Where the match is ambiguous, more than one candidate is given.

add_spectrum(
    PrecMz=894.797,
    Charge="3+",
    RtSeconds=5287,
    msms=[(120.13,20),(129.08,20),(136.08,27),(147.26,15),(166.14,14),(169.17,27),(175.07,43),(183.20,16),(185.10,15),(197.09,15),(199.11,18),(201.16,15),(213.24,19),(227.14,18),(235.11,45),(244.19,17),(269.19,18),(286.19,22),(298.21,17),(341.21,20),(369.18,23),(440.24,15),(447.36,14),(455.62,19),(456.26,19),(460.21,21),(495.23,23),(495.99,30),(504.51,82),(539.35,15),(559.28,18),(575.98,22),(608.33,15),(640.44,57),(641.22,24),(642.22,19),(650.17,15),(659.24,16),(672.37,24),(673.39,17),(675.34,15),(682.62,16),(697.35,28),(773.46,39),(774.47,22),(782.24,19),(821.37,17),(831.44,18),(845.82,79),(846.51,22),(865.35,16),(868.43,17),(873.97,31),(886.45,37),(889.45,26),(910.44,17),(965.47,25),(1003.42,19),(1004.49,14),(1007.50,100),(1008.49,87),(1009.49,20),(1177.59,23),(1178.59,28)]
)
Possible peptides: {"ERPGVMFADM(ox)ELIGIPHTIVIGDR": "45%", "ERPGVMFADM(ox)ELIGIPHTIVLGDR": "45%", "ERPGVM(ox)FADMELIGIPHTIVIGDR": "5%"}
Neutral mass: 2681.369 Da
Ions assigned under the best match: 120.13 is immonium F, 175.07 is y1+, 286.19 is b2+, 440.24 is b4+, 460.21 is y4+, 504.51 is y9++, 539.35 is b5+, 559.28 is y5+, 575.98 is b10++, 640.44 is b11++, 672.37 is y6+, 773.46 is y7+, 774.47 is y7+ isotope, 910.44 is y8+, 1003.42 is b9+, 1004.49 is b9+ isotope, 1007.50 is y9+, 1177.59 is y11+

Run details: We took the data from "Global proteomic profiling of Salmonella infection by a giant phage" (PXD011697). The sample was sourced from Salmonella phage SPN3US. Sample conditions: material: cells; medium: M9CA medium with glucose. The digestion used trypsin. Spectra from Orbitrap Fusion Lumos. Low-resolution MS/MS; allow 0.5 m/z on fragment masses.